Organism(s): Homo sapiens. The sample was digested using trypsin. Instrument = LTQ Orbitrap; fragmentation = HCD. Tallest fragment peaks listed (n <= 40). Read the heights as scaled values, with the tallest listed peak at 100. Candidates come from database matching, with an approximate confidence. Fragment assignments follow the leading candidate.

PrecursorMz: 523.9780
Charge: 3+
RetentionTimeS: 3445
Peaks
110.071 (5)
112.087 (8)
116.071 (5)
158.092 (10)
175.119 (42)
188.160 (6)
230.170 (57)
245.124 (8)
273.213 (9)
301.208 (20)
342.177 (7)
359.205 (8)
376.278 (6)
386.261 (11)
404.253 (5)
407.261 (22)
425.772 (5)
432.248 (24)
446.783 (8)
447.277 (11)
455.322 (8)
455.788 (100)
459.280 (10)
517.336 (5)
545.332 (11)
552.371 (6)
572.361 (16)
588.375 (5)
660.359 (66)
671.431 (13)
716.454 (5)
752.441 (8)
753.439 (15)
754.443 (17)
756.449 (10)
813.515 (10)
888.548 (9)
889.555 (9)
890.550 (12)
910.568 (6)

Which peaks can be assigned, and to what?
455.788 (y6^2+); 660.359 (b4); 230.170 (whole tag); 175.119 (y1); 432.248 (b2); 407.261 (y5^2+); 301.208 (b1); 447.277 (y6-NH3^2+); 545.332 (b3); 813.515 (y5); 158.092 (y1-NH3); 273.213 (a1); 359.205 (y3); 455.322 (internal PK(+229.16)); 245.124 (y2-NH3); 446.783 (y6-H2O^2+); 112.087 (Imm-R-NH3); 342.177 (y3-NH3); 552.371 (internal PPK(+229.16)); 910.568 (y6); 404.253 (a2); 517.336 (a3)

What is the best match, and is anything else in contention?
(+229.16)-AMLDPPK(+229.16)PSR 0.99

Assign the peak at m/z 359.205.
That peak, m/z 359.205, is y3: the last 3 residues (PSR), charge 1+.

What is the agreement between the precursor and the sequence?
The theoretical m/z is 523.9778, which gives an error of +0.5 ppm.

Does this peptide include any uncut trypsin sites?
No missed sites.